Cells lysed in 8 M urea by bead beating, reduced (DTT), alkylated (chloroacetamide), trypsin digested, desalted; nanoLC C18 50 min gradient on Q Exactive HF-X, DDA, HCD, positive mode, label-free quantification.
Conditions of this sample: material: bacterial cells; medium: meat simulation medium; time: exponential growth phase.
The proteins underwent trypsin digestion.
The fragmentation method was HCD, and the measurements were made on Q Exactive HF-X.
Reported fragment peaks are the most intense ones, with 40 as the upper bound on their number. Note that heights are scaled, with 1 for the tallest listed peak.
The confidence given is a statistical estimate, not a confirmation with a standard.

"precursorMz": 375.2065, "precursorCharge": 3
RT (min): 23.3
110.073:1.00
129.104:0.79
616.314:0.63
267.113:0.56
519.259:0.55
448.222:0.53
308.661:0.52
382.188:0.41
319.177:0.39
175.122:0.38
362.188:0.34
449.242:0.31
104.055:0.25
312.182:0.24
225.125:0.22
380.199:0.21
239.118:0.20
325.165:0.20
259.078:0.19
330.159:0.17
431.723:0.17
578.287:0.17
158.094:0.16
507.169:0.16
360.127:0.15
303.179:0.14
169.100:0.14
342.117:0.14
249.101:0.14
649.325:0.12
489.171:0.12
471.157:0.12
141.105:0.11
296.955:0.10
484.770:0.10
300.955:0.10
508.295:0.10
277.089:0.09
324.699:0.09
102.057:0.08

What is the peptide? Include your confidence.
HELKPAEGSR
How sure: 99%
Close rivals: none in contention

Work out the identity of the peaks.
imm H	110.073
y6	616.314
b2	267.113
y5	519.259
y4	448.222
y6++	308.661
y3	319.177
y1	175.122
b3-H2O	362.188
b3	380.199
a2	239.118
y1-NH3	158.094
b5++	303.179
int. PA	169.100
b2-H2O	249.101
int. PA-CO	141.105
y9-H2O++	484.770
b4	508.295
imm E	102.057

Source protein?
Large ribosomal subunit protein uL15 (rplO, A0A2R7ZUT6, Carnobacterium divergens), residues 4 to 13 (other genes whose proteins hold it: 1).

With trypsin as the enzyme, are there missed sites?
Count: 0.

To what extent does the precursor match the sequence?
Using the theoretical m/z of 375.2000, one obtains an error of +17.3 ppm.